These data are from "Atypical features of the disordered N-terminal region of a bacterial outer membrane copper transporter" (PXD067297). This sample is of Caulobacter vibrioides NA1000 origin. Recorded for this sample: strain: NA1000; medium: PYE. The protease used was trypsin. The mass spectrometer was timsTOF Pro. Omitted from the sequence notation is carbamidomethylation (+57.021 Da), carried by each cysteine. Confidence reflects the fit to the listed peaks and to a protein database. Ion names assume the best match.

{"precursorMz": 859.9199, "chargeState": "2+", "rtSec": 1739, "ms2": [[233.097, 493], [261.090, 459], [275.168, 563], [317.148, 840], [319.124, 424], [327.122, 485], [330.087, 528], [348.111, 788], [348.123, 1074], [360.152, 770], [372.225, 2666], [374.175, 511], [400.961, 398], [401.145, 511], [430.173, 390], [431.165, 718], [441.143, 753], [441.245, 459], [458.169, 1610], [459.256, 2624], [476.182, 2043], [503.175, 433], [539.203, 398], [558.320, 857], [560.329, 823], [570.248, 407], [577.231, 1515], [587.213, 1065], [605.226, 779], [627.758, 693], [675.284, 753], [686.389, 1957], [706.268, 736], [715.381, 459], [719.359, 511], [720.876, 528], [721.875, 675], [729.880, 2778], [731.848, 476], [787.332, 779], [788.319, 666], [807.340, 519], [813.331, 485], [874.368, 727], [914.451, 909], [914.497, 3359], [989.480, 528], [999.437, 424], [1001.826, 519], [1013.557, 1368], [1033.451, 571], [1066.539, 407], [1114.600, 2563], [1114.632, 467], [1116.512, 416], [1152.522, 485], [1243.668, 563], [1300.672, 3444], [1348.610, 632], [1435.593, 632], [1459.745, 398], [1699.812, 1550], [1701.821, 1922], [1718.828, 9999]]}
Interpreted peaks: {"233.10": "a2", "261.09": "b2", "275.17": "y2", "348.12": "b3", "372.23": "y3", "401.15": "b4-H2O", "441.25": "y4-H2O", "458.17": "b5-H2O", "459.26": "y4", "476.18": "b5", "558.32": "y5", "577.23": "a6", "587.21": "b6-H2O", "605.23": "b6", "686.39": "y6", "706.27": "b7", "720.88": "y14-H2O++", "729.88": "y14++", "787.33": "b8-H2O", "914.50": "y8", "1013.56": "y9", "1033.45": "b10", "1114.60": "y10", "1243.67": "y11", "1300.67": "y12", "1718.83": "prec"}
Possible sequences:
  MESAGETVDLQVSPQK | confident, 99%
PTMs: none | Calculated mass: 1717.8193 Da | Matched intensity: 65% | Bond coverage: 12 of 15 | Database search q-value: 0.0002 | Protein's organism: Caulobacter vibrioides | Cleavage: one end was not made by the enzyme | Order taken from the database: M1-E2, D9-L10, Q15-K16